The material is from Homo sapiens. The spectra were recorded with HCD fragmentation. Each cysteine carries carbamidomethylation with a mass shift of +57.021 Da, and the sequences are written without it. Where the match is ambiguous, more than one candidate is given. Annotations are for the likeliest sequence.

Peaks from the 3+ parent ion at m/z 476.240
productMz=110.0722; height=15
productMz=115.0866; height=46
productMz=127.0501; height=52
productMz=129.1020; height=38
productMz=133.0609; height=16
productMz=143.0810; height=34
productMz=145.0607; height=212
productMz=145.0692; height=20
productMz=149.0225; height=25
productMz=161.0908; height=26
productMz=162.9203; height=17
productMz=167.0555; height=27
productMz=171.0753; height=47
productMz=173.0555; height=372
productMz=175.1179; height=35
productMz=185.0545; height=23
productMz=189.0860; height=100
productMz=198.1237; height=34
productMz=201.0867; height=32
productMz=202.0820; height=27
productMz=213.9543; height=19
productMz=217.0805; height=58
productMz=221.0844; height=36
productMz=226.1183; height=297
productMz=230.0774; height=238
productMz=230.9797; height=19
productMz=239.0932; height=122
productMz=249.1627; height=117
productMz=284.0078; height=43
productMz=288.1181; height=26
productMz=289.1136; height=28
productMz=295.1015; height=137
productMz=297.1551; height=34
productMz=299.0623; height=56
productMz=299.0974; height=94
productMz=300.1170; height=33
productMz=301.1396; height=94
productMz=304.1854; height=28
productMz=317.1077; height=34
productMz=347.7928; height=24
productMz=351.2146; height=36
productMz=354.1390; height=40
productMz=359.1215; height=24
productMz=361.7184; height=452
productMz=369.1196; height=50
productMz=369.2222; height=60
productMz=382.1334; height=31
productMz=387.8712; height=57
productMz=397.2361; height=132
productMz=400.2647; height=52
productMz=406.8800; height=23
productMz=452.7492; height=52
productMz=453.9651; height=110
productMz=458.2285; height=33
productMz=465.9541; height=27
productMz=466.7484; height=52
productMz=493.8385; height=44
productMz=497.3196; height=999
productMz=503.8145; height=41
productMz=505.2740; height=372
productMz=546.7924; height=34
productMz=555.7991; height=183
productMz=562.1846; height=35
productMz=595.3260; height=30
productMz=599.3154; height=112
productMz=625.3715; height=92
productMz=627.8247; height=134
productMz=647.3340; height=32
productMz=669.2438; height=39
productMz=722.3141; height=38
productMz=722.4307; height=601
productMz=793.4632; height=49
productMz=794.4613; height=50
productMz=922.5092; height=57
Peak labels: 129.10 -> y1-H2O; 145.06 -> a2; 161.09 -> ST-CO internal; 171.08 -> ST-H2O internal; 173.06 -> b2; 189.09 -> ST internal; 198.12 -> PQ-CO internal; 201.09 -> EA internal; 202.08 -> a3; 217.08 -> SE internal; 226.12 -> PQ internal; 230.08 -> b3; 249.16 -> y4^2; 288.12 -> SEA internal; 289.11 -> a4; 297.16 -> APQ internal; 299.10 -> b4-H2O; 317.11 -> b4; 351.21 -> PPR internal; 361.72 -> y6^2; 397.24 -> y7^2; 400.26 -> y3; 452.75 -> y8-H2O^2; 497.32 -> y4; 505.27 -> y9^2; 546.79 -> y10-H2O^2; 555.80 -> y10^2; 599.32 -> y11^2; 625.37 -> y5; 627.82 -> y12^2; 647.33 -> y13-H2O^2; 722.43 -> y6; 793.46 -> y7; 794.46 -> y7 M+1; 922.51 -> y8
Interpretation: DGGSTSEAPQPPRK, probability 0.90
Calculated mass: 1425.6848 Da
Matched intensity: 76%
Protein: Mortality factor 4-like protein 2 (MORF4L2, Q15014)
Location: 87-100
Taxon: Homo sapiens
Measured neutral mass: 1425.698 Da